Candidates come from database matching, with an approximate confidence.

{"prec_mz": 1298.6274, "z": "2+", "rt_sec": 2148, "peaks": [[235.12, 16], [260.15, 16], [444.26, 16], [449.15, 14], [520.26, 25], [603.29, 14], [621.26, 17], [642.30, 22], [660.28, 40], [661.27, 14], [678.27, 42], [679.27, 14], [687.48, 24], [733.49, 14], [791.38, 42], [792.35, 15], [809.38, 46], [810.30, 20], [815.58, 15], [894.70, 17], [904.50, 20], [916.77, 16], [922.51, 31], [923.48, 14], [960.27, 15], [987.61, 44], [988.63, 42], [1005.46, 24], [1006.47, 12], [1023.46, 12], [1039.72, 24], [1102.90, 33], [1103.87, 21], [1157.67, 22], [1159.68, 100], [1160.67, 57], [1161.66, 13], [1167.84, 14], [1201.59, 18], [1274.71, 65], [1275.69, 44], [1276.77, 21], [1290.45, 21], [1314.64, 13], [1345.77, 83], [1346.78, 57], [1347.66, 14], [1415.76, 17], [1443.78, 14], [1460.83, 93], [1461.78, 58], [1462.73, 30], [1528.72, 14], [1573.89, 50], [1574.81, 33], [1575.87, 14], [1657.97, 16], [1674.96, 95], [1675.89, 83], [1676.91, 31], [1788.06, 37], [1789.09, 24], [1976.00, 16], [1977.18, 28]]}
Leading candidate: DFEGATGMITIDAN[Deamidated]GDATKNEAIIK
Match probability: 90%
Runners-up: -
Mods: deamidation on N14
Chemical formula: C110H178N28O42S
Theoretical neutral mass: 2595.2374 Da
Error: +1.1 ppm
Matched intensity: 80%
Backbone bonds with an ion: 18 of 24
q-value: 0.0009
Precursor neutral mass: 2595.240 Da
Fragment matches:
260.15  y2
444.26  y4
687.48  y6
815.58  y7
916.77  y8
987.61  y9
1159.68  y11
1274.71  y12
1345.77  y13
1460.83  y14
1573.89  y15
1674.96  y16
1788.06  y17
894.70  y17²⁺
960.27  y18²⁺
1976.00  y19
1167.84  y23²⁺
449.15  b4
520.26  b5
621.26  b6
678.27  b7
809.38  b8
922.51  b9
1023.46  b10
1443.78  y14-NH3
1657.97  y16-NH3
603.29  b6-H2O
660.28  b7-H2O
791.38  b8-H2O
904.50  b9-H2O
1005.46  b10-H2O
235.12  a2
1290.45  parent-NH3²⁺
661.27  b7-H2O iso1
679.27  b7 iso1
792.35  b8-H2O iso1
810.30  b8 iso1
923.48  b9 iso1
1006.47  b10-H2O iso1
1160.67  y11 iso1
1275.69  y12 iso1
1346.78  y13 iso1
1461.78  y14 iso1
1574.81  y15 iso1
1675.89  y16 iso1
1789.09  y17 iso1

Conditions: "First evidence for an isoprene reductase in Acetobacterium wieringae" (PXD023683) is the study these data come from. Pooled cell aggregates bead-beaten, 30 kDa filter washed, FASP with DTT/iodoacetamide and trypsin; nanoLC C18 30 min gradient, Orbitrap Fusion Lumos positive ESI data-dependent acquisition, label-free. The enzyme used for digestion was trypsin. Spectra were recorded on Orbitrap Fusion Lumos using HCD fragmentation. Expect fragment mass errors of up to 0.5 m/z.